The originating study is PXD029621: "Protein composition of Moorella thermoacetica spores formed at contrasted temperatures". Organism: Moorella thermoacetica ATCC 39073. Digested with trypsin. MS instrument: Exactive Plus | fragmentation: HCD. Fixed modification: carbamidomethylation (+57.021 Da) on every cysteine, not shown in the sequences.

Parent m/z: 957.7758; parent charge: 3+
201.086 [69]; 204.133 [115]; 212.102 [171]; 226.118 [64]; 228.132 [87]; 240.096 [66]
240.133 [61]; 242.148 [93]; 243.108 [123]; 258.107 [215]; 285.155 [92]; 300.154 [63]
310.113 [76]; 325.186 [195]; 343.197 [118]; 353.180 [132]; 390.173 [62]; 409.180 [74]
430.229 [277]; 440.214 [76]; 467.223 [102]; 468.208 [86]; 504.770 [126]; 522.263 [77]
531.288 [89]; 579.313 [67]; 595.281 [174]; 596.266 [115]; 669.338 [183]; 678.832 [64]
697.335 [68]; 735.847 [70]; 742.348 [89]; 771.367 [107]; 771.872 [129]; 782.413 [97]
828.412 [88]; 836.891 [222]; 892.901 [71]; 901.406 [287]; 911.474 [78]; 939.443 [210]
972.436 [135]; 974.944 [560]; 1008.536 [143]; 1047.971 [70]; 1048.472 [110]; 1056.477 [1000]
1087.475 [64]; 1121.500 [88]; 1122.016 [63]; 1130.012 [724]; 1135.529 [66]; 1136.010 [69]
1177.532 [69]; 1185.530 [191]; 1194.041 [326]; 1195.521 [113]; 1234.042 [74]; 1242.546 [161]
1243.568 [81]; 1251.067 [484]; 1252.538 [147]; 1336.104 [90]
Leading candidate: EAGLNQFYFEMANIRDQCSWVHR 0.99
Calculated mass: 2870.3017 Da
Bonds covered: 15 of 22
Observed mass: 2870.306 Da
Order not fixed by the main ion series: E1-A2, Q17-R23
Matched peaks:
972.436: y7
1087.475: y8
1243.568: y9
678.832: y10++
735.847: y11++
771.367: y12++
836.891: y13++
901.406: y14++
974.944: y15++
1056.477: y16++
1130.012: y17++
1194.041: y18++
1251.067: y19++
1336.104: y21++
201.086: b2
258.107: b3
579.313: y4-H2O
892.901: y14-NH3++
1047.971: y16-NH3++
1121.500: y17-NH3++
1185.530: y18-NH3++
1242.546: y19-NH3++
240.096: b3-H2O
353.180: b4-H2O
467.223: b5-H2O
468.208: b5-NH3
595.281: b6-H2O
596.266: b6-NH3
742.348: b7-H2O
228.132: int(LN)
242.148: int(AGL)
243.108: int(NQ)
285.155: int(GLN)
390.173: int(NQF)
771.872: y12++ isotope
1048.472: y16-NH3++ isotope